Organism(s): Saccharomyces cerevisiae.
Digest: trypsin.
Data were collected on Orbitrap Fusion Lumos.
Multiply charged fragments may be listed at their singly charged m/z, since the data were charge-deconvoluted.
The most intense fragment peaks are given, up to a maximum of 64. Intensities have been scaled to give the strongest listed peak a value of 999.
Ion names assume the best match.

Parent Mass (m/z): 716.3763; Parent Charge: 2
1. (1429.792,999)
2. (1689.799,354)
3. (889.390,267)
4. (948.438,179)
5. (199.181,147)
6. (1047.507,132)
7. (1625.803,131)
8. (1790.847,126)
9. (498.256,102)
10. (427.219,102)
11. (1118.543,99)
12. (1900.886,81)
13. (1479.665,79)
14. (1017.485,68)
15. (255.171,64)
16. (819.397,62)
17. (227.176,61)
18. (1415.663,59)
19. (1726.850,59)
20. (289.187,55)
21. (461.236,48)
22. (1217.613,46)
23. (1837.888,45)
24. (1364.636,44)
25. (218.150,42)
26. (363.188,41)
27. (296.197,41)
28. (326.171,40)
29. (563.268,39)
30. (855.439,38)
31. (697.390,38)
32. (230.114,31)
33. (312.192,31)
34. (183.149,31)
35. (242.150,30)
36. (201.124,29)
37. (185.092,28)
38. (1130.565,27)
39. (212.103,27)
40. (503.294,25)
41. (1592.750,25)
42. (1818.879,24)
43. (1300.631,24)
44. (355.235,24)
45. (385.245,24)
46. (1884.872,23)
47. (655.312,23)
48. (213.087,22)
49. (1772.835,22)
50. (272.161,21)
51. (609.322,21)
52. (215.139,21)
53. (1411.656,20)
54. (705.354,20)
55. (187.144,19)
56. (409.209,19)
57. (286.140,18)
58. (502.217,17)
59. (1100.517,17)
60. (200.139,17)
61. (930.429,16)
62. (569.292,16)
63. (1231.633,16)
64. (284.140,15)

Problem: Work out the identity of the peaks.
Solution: y4 503.294, y6 +SD 705.354, y7 +N 819.397, y8 +E 948.438, y9 +V 1047.507, y10 +A 1118.543, y11 +L 1231.633, b2 +LS 201.124, b4 +LA 385.245, y8-H2O 930.429, b3-H2O 296.197

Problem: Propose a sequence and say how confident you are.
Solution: LSLAVENSDSLQR (high)

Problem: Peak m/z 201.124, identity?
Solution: The peak at m/z 201.124 belongs to b2, i.e. the first 2 residues (LS), charge 1+.

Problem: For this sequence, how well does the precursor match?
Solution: Theory gives m/z 716.3755; the error is then +1.1 ppm.

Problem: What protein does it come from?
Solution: Conserved oligomeric Golgi complex subunit 3 (COG3, P40094), residues 41 to 53.